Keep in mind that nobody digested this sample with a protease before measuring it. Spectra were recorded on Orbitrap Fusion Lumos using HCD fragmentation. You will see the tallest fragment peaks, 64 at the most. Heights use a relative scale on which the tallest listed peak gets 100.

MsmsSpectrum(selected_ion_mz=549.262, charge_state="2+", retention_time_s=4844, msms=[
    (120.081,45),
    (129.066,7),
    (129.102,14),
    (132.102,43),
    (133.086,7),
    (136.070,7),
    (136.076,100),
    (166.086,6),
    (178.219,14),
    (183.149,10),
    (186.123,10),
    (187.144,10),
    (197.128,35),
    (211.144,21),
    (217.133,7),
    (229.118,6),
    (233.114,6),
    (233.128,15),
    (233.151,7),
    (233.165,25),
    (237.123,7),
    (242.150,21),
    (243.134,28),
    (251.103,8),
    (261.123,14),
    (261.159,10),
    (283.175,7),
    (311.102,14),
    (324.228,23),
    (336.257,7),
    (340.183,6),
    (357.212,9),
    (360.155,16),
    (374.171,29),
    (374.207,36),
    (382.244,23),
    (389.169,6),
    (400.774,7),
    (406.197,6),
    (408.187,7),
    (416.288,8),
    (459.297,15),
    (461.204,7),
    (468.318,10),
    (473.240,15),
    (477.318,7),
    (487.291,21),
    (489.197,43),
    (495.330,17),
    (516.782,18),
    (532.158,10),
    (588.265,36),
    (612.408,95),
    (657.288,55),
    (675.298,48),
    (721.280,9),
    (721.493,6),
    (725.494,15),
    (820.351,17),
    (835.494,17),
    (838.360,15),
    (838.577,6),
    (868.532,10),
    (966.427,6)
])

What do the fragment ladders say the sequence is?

Precursor record: m/z 549.262 | charge 2+ | neutral mass 1096.509 Da.

The b series goes from the N-terminus, and its starting value is a proton (1.007):
b? 360.155: +359.148 = an open gap
b? 489.197: +129.042 = E
b? 588.265: +99.068 = V
b? 675.298: +87.033 = S
b? 838.360: +163.062 = Y
b? 966.427: +128.067 = Q
Beyond the last b ion, up to the whole peptide (MH+, less water): 113.08 = L/I

Together the steps give <359.148>EVSYQL, with each open stretch written as its mass. Leu and Ile weigh the same, so both are written L.

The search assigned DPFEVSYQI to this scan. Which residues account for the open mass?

The gap of 359.148 is DPF, calculated 359.148.
Whole peptide: calculated 1096.508 Da, measured 1096.509.

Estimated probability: 99%
Assigned peaks: 120.081 Imm-F | 132.102 y1 | 136.076 Imm-Y | 242.150 y2-H2O | 243.134 y2-NH3 | 360.155 b3 | 374.171 int PFE | 406.197 y3-NH3 | 461.204 a4 | 473.240 int PFEV | 489.197 b4 | 588.265 b5 | 657.288 b6-H2O | 675.298 b6 | 820.351 b7-H2O | 838.360 b7 | 966.427 b8
Further peaks fit a co-eluting peptide: YPLIPVGKLV, charge 2, m/z 549.85; its peaks: 261.123 b2 | 374.207 b3 | 416.288 y4 | 487.291 b4 | 612.408 y6 | 725.494 y7 | 838.577 y8 | 868.532 b8